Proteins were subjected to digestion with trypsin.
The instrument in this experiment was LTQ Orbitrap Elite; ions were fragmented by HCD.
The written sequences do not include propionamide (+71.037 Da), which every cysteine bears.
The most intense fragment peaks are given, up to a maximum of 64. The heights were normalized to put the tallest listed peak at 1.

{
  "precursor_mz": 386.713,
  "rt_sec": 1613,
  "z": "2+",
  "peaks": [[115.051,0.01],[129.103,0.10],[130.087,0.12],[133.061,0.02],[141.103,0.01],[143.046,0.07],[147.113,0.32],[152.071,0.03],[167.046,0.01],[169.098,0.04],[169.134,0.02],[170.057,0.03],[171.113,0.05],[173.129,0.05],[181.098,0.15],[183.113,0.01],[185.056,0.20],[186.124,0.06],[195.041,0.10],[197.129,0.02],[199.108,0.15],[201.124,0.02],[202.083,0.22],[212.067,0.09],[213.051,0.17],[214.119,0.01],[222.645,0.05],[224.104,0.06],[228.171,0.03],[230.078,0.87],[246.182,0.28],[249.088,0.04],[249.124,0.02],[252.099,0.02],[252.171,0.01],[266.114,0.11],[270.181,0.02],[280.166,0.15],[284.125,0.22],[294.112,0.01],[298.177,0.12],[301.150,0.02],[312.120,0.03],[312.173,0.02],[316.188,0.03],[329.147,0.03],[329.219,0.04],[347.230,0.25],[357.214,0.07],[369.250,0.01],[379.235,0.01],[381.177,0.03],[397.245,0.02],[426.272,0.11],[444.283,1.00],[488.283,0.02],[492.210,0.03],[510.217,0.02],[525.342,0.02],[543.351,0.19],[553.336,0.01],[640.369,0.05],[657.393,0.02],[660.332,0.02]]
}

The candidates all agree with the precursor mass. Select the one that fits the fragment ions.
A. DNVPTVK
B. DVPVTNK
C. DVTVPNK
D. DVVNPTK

A, DNVPTVK.

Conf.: 0.99
Annotation:
- 147.113: y1+ +K
- 246.182: y2+ +V
- 347.230: y3+ +T
- 444.283: y4+ +P
- 222.645: y4++
- 543.351: y5+ +V
- 657.393: y6+ +N
- 230.078: b2+ +DN
- 329.147: b3+ +V
- 129.103: y1-H2O+
- 130.087: y1-NH3+
- 228.171: y2-H2O+
- 329.219: y3-H2O+
- 426.272: y4-H2O+
- 525.342: y5-H2O+
- 640.369: y6-NH3+
- 212.067: b2-H2O+
- 213.051: b2-NH3+
- 312.120: b3-NH3+
- 510.217: b5-NH3+
- 202.083: a2+
- 301.150: a3+
- 169.134: int. VP-CO
- 171.113: int. PT-CO
- 173.129: int. TV-CO
- 181.098: int. PT-H2O
- 183.113: int. TV-H2O
- 186.124: int. NV-CO
- 197.129: int. VP
- 199.108: int. PT
- 201.124: int. TV
- 214.119: int. NV
- 280.166: int. VPT-H2O
- 298.177: int. VPT
- 397.245: int. VPTV